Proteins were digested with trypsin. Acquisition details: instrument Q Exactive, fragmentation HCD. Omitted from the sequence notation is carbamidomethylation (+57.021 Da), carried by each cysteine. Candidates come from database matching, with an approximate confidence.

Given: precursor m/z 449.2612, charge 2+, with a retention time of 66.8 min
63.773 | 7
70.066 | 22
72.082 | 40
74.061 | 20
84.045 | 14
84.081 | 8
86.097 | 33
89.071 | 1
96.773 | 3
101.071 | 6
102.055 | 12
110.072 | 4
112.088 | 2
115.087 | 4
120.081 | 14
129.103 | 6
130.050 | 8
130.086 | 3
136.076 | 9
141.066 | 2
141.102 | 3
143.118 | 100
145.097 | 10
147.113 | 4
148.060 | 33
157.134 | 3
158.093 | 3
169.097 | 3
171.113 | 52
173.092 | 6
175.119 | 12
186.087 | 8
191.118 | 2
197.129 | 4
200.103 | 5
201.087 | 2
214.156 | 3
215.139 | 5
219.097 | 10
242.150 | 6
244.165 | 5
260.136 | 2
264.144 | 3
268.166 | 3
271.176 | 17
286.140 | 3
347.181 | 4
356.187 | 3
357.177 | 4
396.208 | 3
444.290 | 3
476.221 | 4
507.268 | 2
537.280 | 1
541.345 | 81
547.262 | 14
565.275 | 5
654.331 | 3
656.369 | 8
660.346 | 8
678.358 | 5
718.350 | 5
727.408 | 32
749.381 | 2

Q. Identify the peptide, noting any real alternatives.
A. AVADPAVVR
Assignment confidence: near certain, 98%

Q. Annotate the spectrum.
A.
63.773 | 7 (?)
70.066 | 22 (Imm-P)
72.082 | 40 (Imm-V)
74.061 | 20 (?)
84.045 | 14 (?)
84.081 | 8 (?)
86.097 | 33 (?)
89.071 | 1 (?)
96.773 | 3 (?)
101.071 | 6 (?)
102.055 | 12 (?)
110.072 | 4 (?)
112.088 | 2 (Imm-R-NH3)
115.087 | 4 (?)
120.081 | 14 (?)
129.103 | 6 (?)
130.050 | 8 (?)
130.086 | 3 (?)
136.076 | 9 (?)
141.066 | 2 (?)
141.102 | 3 (int. PA-CO)
143.118 | 100 (a2)
145.097 | 10 (?)
147.113 | 4 (?)
148.060 | 33 (?)
157.134 | 3 (?)
158.093 | 3 (y1-NH3)
169.097 | 3 (int. PA)
171.113 | 52 (b2)
173.092 | 6 (?)
175.119 | 12 (y1)
186.087 | 8 (?)
191.118 | 2 (?)
197.129 | 4 (?)
200.103 | 5 (?)
201.087 | 2 (?)
214.156 | 3 (a3)
215.139 | 5 (?)
219.097 | 10 (?)
242.150 | 6 (b3)
244.165 | 5 (?)
260.136 | 2 (?)
264.144 | 3 (?)
268.166 | 3 (int. PAV)
271.176 | 17 (y5 2+)
286.140 | 3 (int. VAD)
347.181 | 4 (?)
356.187 | 3 (?)
357.177 | 4 (b4)
396.208 | 3 (?)
444.290 | 3 (y4)
476.221 | 4 (?)
507.268 | 2 (?)
537.280 | 1 (?)
541.345 | 81 (y5)
547.262 | 14 (?)
565.275 | 5 (?)
654.331 | 3 (?)
656.369 | 8 (y6)
660.346 | 8 (?)
678.358 | 5 (?)
718.350 | 5 (?)
727.408 | 32 (y7)
749.381 | 2 (?)

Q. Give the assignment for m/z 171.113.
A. The ion observed at m/z 171.113 is b2. It represents the first 2 residues (AV), charge 1+.